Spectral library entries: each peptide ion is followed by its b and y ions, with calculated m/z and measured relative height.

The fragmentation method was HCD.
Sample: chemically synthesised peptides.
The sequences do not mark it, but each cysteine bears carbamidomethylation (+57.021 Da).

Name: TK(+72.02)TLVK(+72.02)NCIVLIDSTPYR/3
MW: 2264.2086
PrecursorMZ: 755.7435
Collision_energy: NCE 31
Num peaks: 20
175.119 281 y1
218.121 57 y3++
302.171 317 b2
338.182 29 y2
403.219 109 b3
408.247 355 b6++
435.235 210 y3
516.303 68 b4
536.283 239 y4
588.835 59 y10++
615.371 258 b5
623.315 549 y5
738.342 999 y6
815.487 150 b6
821.958 27 b13++
851.426 323 y7
929.530 23 b7
964.510 999 y8
1063.578 762 y9
1176.662 117 y10

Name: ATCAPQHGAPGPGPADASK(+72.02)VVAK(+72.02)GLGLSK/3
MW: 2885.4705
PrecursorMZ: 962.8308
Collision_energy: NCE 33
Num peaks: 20
173.092 85 b2
234.145 327 y2
347.229 128 y3
404.250 388 y4
517.334 141 y5
524.735 173 b11++
574.356 675 y6
774.472 510 y7
823.352 124 b8
845.509 782 y8
920.015 92 y18++
944.578 999 y9
997.052 243 y20++
1043.646 658 y10
1048.463 82 b11
1243.762 217 y11
1330.794 222 y12
1401.831 173 y13
1516.858 145 y14
1741.969 73 y17

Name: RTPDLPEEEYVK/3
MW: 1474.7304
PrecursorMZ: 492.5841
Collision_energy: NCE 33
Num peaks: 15
147.113 120 y1
178.108 8 b3++
246.181 32 y2
258.156 30 b2
340.690 9 b6++
409.245 42 y3
447.216 154 y7++
470.236 999 b4
538.287 33 y4
583.320 302 b5
660.322 8 y11++
667.330 86 y5
796.372 134 y6
809.415 13 b7
893.425 169 y7

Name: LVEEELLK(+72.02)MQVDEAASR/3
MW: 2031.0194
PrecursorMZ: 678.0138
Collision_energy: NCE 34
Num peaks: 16
175.119 486 y1
213.160 421 b2
262.151 135 y2
333.188 208 y3
342.202 161 b3
404.225 305 y4
471.245 328 b4
533.268 492 y5
600.288 185 b5
648.295 999 y6
713.372 292 b6
747.363 698 y7
826.456 158 b7
875.422 579 y8
1006.462 767 y9
1206.578 266 y10